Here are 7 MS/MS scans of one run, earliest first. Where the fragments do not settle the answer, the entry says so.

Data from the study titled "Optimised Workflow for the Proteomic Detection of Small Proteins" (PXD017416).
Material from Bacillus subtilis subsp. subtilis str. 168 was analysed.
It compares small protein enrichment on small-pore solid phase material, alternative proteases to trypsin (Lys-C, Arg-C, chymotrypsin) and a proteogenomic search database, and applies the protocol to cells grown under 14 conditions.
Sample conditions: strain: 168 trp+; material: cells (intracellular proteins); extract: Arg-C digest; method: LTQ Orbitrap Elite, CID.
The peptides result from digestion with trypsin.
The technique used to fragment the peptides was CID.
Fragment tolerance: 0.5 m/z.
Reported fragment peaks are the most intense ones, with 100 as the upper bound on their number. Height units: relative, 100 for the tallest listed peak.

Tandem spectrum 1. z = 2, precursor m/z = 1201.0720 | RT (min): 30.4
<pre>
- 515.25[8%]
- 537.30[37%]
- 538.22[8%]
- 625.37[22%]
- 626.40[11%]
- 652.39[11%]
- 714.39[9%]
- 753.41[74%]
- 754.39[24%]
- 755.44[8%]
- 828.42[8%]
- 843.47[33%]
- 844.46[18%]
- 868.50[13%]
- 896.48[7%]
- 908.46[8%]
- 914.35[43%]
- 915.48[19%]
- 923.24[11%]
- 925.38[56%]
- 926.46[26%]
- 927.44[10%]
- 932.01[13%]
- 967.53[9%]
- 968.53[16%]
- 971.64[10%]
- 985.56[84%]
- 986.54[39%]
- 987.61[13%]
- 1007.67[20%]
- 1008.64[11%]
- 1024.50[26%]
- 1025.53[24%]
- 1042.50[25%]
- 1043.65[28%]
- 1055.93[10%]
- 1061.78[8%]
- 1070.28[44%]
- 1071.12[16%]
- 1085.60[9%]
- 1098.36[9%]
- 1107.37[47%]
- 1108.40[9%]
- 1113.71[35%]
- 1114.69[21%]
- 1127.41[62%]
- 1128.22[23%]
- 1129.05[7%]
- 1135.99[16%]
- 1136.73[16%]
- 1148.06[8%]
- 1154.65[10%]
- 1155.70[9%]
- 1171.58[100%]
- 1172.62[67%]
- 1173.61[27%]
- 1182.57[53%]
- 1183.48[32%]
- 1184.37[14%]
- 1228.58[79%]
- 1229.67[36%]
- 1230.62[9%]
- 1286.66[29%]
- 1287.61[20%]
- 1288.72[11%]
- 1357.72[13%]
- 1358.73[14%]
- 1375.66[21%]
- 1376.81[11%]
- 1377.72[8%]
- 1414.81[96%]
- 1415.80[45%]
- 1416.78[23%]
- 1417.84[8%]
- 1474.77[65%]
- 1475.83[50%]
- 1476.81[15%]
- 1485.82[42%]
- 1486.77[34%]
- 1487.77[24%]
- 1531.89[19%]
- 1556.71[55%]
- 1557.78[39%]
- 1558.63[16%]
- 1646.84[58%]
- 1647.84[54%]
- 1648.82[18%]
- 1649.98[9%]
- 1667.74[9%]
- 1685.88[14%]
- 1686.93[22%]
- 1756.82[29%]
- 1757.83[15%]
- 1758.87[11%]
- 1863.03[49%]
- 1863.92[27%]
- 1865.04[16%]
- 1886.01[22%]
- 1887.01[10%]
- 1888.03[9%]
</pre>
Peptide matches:
1. GEKAKEAEAAGADFVGDTDYINK as its M+2 isotope	0.98
Peak labels:
537.30	y4
538.22	y4 isotope
625.37	b6-H2O
652.39	y5
714.39	b7
753.41	y6
754.39	y6 isotope
843.47	b8
844.46	b8 isotope
868.50	y7
896.48	b9-H2O
908.46	y8-NH3
914.35	b9
915.48	b9 isotope
925.38	y8
926.46	y8 isotope
932.01	b19²⁺
967.53	b10-H2O
968.53	b10-NH3
985.56	b10
986.54	b10 isotope
1007.67	y19²⁺
1024.50	y9
1042.50	b11
1070.28	b21²⁺
1085.60	a12
1107.37	y21²⁺
1113.71	b12
1114.69	b12 isotope
1171.58	y10
1172.62	y10 isotope
1228.58	b13
1229.67	b13 isotope
1286.66	y11
1287.61	y11 isotope
1357.72	y12
1358.73	b14-NH3
1375.66	b14
1376.81	b14 isotope
1414.81	y13
1415.80	y13 isotope
1474.77	b15
1475.83	b15 isotope
1485.82	y14
1486.77	y14 isotope
1531.89	b16
1556.71	y15
1557.78	y15 isotope
1646.84	b17
1647.84	b17 isotope
1685.88	y16
1756.82	y17
1757.83	y17 isotope
1863.03	b19
1863.92	b19 isotope
1886.01	y18
1887.01	y18 isotope

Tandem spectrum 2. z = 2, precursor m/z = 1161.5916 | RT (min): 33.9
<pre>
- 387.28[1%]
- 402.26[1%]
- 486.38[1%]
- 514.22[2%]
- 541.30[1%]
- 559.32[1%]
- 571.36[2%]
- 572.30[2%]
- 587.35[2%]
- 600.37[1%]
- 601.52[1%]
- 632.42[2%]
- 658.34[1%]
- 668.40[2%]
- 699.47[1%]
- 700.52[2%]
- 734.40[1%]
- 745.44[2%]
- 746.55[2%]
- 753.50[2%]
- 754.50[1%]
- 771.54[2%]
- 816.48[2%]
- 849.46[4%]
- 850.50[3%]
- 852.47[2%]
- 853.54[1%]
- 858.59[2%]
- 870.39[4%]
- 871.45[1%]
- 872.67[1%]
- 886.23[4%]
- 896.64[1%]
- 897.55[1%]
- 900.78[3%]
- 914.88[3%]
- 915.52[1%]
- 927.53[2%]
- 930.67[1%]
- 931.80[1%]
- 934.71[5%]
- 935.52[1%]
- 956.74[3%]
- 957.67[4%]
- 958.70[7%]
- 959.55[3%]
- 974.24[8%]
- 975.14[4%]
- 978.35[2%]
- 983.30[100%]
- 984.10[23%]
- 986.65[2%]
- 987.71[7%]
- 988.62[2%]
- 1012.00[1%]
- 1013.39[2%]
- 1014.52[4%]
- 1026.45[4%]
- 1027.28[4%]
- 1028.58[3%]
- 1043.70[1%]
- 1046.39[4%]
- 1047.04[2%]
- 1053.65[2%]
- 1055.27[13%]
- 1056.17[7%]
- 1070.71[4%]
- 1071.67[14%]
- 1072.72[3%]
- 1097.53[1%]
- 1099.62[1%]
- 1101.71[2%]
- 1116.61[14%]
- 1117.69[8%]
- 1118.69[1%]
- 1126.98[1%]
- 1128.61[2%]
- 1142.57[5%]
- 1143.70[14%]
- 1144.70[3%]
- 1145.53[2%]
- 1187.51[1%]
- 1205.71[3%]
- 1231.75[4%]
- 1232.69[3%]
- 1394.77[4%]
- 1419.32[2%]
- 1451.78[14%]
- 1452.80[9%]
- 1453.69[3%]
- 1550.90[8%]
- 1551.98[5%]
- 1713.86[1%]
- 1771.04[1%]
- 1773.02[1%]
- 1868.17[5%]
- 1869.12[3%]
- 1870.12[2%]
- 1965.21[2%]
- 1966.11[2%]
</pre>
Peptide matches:
1. LVGSPPGYVGYDEGGQLTEKVR as its M+1 isotope	0.99
Peak labels:
745.44	y6
753.50	b8-H2O
754.50	b8-H2O isotope
886.23	y16²⁺
930.67	y8
934.71	y17²⁺
974.24	y18-H2O²⁺
983.30	y18²⁺
987.71	y9
988.62	y9 isotope
1055.27	y20²⁺
1116.61	y10
1117.69	y10 isotope
1205.71	b12
1231.75	y11
1232.69	y11 isotope
1394.77	y12
1451.78	y13
1452.80	y13 isotope
1550.90	y14
1551.98	y14 isotope
1868.17	y17
1869.12	y17 isotope

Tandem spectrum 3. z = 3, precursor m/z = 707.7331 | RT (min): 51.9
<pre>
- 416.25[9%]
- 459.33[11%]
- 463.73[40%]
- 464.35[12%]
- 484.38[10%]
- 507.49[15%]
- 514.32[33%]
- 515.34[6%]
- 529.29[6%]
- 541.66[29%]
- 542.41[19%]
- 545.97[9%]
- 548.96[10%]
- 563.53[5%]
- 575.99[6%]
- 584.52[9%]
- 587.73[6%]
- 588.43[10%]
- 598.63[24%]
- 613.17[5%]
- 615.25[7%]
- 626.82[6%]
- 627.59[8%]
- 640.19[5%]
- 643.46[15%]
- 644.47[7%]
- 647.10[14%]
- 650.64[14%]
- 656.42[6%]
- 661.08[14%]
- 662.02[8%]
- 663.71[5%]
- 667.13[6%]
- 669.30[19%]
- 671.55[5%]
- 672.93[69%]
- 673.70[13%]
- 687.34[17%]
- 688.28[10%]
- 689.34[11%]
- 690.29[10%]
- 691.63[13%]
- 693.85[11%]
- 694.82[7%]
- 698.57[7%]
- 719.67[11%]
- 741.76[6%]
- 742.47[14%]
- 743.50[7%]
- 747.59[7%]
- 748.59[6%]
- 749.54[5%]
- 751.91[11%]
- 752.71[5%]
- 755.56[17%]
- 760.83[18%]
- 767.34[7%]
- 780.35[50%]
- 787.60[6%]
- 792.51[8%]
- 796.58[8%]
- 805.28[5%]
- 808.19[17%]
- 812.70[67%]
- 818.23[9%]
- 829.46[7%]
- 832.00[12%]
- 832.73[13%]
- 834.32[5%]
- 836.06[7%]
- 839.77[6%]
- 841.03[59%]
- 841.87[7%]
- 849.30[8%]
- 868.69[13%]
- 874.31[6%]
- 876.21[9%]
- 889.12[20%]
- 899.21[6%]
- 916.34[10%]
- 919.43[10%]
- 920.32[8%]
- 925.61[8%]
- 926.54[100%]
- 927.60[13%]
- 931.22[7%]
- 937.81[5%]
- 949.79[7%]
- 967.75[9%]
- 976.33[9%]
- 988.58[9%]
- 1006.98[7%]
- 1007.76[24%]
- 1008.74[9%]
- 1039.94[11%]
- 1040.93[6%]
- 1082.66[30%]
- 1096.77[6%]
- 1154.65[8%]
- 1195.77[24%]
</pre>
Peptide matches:
1. KELADVVLVDIPQLENPTK	0.99
Peak labels:
459.33	y4
463.73	y8²⁺
484.38	b9²⁺
588.43	y5
598.63	b11²⁺
627.59	y11²⁺
647.10	b12²⁺
656.42	b6
755.56	b7
829.46	y7
868.69	b8
876.21	y16²⁺
889.12	b16²⁺
926.54	y8
927.60	y8 isotope
937.81	b17²⁺
967.75	b9
1082.66	b10
1154.65	y10
1195.77	b11

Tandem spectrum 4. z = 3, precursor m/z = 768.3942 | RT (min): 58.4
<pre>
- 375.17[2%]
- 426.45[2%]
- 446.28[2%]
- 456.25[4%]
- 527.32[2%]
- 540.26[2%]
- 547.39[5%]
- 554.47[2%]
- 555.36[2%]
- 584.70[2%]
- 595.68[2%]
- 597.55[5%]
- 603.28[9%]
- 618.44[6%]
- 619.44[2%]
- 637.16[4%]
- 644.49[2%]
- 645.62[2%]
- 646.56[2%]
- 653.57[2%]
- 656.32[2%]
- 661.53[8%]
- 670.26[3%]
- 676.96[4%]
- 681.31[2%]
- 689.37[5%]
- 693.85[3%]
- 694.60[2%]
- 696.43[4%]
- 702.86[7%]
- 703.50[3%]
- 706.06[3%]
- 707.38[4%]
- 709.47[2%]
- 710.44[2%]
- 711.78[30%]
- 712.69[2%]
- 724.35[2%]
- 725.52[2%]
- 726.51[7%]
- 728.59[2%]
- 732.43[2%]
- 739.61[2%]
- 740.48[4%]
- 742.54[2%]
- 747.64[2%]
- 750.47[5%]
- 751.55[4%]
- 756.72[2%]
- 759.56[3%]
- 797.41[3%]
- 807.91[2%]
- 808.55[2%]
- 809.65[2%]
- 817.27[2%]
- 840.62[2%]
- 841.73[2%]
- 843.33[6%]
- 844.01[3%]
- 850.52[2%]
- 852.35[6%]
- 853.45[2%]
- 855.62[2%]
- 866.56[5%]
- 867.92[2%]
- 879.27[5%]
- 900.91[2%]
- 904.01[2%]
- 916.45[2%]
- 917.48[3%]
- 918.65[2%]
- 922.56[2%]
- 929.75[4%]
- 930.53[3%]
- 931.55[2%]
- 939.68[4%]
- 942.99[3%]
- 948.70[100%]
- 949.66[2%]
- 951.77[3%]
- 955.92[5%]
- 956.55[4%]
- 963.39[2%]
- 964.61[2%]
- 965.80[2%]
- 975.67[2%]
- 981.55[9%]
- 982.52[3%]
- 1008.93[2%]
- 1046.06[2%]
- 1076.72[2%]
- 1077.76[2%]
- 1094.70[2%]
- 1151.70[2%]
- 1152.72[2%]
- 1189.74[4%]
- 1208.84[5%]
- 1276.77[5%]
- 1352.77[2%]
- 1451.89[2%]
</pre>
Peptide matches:
1. GIVGVQVDGMDPLAVYAATAEAR	0.90
Peak labels:
446.28	y4
547.39	y5
618.44	y6
619.44	y6 isotope
653.57	b7
676.96	b14²⁺
689.37	y7
726.51	b15²⁺
750.47	b8-H2O
956.55	b10
1352.77	b14

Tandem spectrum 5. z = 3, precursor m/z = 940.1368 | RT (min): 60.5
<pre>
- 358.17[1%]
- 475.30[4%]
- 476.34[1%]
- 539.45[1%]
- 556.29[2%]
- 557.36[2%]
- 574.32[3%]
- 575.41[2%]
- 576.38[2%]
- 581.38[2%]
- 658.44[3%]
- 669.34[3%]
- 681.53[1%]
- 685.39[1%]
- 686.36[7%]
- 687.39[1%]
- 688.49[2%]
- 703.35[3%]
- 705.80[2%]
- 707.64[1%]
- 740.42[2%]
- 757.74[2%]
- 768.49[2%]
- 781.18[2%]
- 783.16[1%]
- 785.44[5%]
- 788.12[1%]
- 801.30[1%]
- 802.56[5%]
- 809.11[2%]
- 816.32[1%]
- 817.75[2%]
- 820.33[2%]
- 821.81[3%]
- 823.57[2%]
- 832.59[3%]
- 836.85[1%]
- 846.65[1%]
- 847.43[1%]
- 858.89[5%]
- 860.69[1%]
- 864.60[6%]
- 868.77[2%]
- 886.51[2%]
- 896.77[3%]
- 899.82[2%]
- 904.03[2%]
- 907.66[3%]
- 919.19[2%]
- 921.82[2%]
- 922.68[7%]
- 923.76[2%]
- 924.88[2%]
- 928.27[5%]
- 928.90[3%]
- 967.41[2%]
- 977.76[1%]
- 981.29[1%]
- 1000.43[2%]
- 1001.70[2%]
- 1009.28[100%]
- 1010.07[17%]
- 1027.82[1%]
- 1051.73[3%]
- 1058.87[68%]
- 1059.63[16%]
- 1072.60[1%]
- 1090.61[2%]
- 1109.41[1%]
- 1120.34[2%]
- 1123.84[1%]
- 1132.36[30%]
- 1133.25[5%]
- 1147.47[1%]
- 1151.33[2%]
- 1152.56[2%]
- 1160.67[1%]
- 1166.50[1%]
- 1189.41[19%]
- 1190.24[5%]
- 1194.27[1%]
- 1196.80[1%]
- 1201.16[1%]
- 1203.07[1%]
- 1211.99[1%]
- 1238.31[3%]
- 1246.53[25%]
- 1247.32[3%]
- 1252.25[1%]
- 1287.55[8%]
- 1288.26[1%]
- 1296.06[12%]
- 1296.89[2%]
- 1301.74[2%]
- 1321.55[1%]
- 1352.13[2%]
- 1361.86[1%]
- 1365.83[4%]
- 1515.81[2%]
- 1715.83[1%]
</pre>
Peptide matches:
1. VEVNNFVPEYLTFDAEKLEGTFTR	0.99
Peak labels:
686.36	b6-NH3
687.39	b6-NH3 isotope
703.35	b6
757.74	y13²⁺
785.44	b7-NH3
802.56	b7
1009.28	y17²⁺
1058.87	y18²⁺
1132.36	y19²⁺
1189.41	y20²⁺
1246.53	y21²⁺
1296.06	y22²⁺

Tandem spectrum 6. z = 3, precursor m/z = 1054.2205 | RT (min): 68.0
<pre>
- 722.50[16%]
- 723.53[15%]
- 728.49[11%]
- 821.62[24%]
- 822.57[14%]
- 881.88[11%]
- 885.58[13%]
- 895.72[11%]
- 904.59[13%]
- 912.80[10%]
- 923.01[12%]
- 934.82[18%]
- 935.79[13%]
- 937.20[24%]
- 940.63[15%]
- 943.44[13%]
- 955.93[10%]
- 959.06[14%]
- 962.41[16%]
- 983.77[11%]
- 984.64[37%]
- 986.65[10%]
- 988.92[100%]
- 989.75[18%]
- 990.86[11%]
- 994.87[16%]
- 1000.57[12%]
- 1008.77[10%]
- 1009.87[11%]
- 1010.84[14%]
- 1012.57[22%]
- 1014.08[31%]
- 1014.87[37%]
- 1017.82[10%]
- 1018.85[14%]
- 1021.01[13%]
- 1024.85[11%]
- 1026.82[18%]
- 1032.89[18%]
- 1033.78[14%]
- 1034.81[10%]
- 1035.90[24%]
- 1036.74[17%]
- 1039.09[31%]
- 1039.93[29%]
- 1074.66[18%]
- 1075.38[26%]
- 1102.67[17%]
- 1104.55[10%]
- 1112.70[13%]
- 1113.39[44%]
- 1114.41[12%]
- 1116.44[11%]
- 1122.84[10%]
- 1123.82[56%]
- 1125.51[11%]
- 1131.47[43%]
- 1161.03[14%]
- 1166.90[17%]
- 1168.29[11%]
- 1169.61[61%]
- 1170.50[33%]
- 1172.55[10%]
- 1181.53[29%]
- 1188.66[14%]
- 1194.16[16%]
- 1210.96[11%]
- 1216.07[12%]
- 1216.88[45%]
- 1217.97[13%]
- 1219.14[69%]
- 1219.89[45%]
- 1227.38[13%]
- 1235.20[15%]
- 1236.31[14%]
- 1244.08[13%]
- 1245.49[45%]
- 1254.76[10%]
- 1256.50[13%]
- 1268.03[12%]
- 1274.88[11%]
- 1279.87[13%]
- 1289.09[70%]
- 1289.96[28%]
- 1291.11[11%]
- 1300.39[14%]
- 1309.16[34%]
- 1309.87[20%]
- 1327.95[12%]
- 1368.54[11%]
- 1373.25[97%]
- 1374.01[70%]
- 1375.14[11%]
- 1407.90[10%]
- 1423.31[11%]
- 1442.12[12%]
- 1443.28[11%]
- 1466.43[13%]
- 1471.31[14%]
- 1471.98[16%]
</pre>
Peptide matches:
1. Q(deam)GVQGISDLIATPGLINLDFADVKTIMSN(deam)K	0.35
2. Q(deam)GVQGISDLIATPGLIN(deam)LDFADVKTIMSNK	0.20
3. QGVQ(deam)GISDLIATPGLINLDFADVKTIMSN(deam)K	0.10
4. QGVQ(deam)GISDLIATPGLIN(deam)LDFADVKTIMSNK	0.05
5. something unlisted	0.30
Peak labels, assuming the first:
940.63	y17²⁺
988.92	y18²⁺
1012.57	b10
1131.47	y21²⁺
1245.49	y23²⁺
1254.76	y11
1289.09	y24²⁺

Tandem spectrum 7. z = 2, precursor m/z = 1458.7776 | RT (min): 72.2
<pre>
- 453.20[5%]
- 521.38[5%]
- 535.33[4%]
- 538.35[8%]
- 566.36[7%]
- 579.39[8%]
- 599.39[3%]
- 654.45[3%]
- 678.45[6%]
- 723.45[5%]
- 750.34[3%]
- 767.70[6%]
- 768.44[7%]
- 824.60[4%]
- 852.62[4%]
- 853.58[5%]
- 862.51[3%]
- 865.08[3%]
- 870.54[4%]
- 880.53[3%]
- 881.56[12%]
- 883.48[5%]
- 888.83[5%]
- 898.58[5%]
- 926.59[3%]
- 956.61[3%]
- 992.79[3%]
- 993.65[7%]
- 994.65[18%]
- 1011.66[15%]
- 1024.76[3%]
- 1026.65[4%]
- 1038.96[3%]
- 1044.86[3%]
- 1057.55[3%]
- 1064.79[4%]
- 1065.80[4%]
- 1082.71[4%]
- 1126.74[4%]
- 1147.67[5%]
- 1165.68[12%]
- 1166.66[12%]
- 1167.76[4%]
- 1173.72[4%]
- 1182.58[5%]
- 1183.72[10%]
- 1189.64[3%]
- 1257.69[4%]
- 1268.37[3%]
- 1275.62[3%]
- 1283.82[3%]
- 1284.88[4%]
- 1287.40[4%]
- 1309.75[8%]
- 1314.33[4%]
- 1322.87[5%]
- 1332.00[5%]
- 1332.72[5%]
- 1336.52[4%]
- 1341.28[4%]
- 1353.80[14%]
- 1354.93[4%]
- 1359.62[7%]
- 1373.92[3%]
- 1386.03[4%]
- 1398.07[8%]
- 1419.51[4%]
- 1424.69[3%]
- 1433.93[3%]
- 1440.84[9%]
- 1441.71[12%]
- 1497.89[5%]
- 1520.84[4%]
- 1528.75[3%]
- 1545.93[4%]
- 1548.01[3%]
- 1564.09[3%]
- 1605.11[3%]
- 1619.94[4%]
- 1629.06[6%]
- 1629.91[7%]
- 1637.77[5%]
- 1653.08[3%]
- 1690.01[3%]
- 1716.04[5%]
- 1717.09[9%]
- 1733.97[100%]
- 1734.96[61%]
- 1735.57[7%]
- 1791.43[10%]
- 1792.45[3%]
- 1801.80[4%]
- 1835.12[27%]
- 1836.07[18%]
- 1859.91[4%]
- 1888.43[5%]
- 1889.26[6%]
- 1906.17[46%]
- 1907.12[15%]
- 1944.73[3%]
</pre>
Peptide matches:
1. QGVQGISDLIATPGLINLDFADVKTIMS	0.90
Peak labels:
566.36	b6-NH3
579.39	y5
678.45	y6
768.44	b8-NH3
870.54	a9
880.53	b9-H2O
881.56	b9-NH3
898.58	b9
994.65	b10-NH3 or y9-NH3
1011.66	y9 or b10
1064.79	b11-H2O
1065.80	b11-NH3
1082.71	b11
1126.74	y10
1165.68	b12-H2O
1183.72	b12
1353.80	y12
1354.93	y12 isotope
1433.93	b15-NH3
1545.93	b16-H2O
1564.09	b16
1619.94	y15-NH3
1716.04	y16-H2O
1717.09	y16-NH3
1733.97	y16
1734.96	y16 isotope
1835.12	y17
1836.07	y17 isotope
1906.17	y18
1907.12	y18 isotope